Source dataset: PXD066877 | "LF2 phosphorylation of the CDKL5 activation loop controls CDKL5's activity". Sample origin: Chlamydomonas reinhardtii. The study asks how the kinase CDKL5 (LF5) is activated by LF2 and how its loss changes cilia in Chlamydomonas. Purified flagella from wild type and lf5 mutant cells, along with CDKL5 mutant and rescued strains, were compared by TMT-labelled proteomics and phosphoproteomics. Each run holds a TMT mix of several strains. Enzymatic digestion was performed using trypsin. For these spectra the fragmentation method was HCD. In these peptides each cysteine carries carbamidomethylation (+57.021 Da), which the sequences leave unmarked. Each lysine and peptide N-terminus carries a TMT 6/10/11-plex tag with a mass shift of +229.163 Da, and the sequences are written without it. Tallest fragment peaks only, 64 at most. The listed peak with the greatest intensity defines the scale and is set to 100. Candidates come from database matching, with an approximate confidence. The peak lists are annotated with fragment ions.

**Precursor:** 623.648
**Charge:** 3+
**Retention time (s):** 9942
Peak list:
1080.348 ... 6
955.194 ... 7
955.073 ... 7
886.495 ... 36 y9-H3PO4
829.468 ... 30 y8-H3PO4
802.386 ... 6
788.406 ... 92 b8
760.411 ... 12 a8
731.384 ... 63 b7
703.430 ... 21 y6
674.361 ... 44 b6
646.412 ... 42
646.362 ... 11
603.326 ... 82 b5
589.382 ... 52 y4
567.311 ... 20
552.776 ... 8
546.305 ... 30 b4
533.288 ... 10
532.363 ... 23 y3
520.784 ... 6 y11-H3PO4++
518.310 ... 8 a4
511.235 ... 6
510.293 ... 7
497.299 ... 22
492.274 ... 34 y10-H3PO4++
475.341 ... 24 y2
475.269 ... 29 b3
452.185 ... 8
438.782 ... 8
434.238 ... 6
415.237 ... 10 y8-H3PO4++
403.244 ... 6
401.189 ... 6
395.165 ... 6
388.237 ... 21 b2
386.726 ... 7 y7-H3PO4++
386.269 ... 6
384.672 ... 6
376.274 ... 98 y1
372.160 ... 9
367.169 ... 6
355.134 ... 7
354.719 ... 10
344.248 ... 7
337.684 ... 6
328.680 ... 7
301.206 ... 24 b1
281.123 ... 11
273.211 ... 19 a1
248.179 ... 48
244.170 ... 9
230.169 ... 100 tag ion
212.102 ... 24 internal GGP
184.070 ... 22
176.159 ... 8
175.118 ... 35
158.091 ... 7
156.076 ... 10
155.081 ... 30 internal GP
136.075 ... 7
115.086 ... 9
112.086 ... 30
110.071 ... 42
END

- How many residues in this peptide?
  Length: 18 residues.

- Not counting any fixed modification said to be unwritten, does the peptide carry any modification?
  Yes, phosphorylation on S12.

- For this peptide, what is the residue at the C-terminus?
  Residue: lysine (K).

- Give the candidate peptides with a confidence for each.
  ASSAGAGGPGGS(+79.97)GGGGVK
Assignment confidence: 99%

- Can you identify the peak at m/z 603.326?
  m/z 603.326: b5, the first 5 residues (ASSAG), charge 1+.

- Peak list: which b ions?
  b1, b2, b3, b4, b5, b6, b7 and b8.

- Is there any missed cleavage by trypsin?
  It has none.

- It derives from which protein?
  Cyclic nucleotide-binding domain-containing protein (CHLRE_01g069837v5, A0A2K3E8I9), residues 1104 to 1121.